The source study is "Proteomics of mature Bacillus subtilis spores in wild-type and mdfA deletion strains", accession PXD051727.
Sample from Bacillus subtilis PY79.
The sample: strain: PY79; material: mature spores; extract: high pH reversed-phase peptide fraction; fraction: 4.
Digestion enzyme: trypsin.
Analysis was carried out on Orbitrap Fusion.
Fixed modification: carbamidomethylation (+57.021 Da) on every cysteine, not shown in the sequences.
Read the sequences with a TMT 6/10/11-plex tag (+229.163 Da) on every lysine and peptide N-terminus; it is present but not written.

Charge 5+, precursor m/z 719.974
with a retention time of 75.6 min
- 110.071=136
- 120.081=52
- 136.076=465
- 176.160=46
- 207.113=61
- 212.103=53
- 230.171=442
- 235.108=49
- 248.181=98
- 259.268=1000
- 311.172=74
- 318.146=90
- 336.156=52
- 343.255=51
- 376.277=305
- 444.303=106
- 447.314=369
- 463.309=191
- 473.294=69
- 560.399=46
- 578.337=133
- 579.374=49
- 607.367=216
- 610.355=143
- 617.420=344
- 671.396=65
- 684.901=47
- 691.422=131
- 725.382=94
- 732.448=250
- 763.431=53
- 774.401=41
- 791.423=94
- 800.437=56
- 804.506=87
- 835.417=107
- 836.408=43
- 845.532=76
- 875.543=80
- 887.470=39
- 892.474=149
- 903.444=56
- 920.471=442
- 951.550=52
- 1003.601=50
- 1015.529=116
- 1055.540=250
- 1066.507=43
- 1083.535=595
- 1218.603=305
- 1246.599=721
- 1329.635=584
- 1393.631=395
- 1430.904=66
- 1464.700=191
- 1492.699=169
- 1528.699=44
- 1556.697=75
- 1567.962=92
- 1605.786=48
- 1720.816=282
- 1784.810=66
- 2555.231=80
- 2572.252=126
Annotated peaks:
  376.277 y1
  447.314 y2
  560.399 y3
  617.420 y4
  732.448 y5
  845.532 y6
  1430.904 y9
  1567.962 y10
  892.474 y18 3+
  791.423 b4
  920.471 b5
  1083.535 b6
  1246.599 b7
  1393.631 b8
  1556.697 b9
  1784.810 b11
  774.401 b4-NH3
  903.444 b5-NH3
  1066.507 b6-NH3
  1329.635 b8-CH4SO
  1492.699 b9-CH4SO
  1605.786 b10-CH4SO
  1720.816 b11-CH4SO
  763.431 a4
  1055.540 a6
  1218.603 a7
  1528.699 a9
  473.294 internal KD
  610.355 internal N[Deamidated]HK
  725.382 internal N[Deamidated]HKD
  110.071 immonium H
  120.081 immonium F
  136.076 immonium Y
  230.171 tag ion
Candidate peptides:
1. RFEEEYYM[Oxidation]YLDQN[Deamidated]HKDLLDGIAK isolated at M+1 | moderate, 70%
2. RFEEEYYM[Oxidation]YLDQ[Deamidated]NHKDLLDGIAK isolated at M+1 | very low, 15%
Organism: Bacillus subtilis